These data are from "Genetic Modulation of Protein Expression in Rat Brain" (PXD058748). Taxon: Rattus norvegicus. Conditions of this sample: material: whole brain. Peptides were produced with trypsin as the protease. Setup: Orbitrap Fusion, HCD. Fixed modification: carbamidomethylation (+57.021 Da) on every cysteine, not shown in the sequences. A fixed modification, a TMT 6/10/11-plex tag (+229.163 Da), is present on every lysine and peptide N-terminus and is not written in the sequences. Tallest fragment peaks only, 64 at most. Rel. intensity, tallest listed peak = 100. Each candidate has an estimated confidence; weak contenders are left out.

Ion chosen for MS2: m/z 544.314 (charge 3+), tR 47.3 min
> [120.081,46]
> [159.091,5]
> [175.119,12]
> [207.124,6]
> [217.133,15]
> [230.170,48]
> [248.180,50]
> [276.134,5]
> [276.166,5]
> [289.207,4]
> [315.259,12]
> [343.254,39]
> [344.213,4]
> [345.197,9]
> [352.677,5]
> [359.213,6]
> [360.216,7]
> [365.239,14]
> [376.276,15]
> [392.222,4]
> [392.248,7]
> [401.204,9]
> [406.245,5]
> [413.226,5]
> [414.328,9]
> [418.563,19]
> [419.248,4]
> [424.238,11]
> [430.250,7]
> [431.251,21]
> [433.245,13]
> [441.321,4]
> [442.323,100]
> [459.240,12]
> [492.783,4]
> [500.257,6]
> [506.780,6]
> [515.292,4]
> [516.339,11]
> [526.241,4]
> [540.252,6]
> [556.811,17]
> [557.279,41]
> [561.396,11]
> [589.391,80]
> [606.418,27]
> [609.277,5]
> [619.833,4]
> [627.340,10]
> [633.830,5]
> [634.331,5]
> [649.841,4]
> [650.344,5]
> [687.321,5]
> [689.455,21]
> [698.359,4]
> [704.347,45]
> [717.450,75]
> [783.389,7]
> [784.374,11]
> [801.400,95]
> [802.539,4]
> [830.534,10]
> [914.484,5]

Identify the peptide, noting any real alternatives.
- LVFQLPFGSHTR, 99%

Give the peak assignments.
y1: 175.119
y2: 276.166
y3: 413.226
y4: 500.257
y5: 557.279
y6: 704.347
y6^2: 352.677
y7: 801.400
y7^2: 401.204
y8: 914.484
b1: 343.254
b2: 442.323
b3: 589.391
b4: 717.450
b5: 830.534
y5-17: 540.252
y6-17: 687.321
y7-18: 783.389
y7-17: 784.374
a1: 315.259
a2: 414.328
a3: 561.396
a4: 689.455
a5: 802.539
int FQ: 276.134
int PFGSH: 526.241
F immonium: 120.081
cleaved tag: 230.170

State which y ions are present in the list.
y1, y2, y3, y4, y5, y6, y7 and y8.

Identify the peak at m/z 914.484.
At m/z 914.484: y8, corresponding to the last 8 residues (LPFGSHTR), charge 1+.

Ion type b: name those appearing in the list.
b1, b2, b3, b4 and b5.

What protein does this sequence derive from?
Type II inositol 1,4,5-trisphosphate 5-phosphatase (Inpp5b, D4A2N2), residues 108 to 119.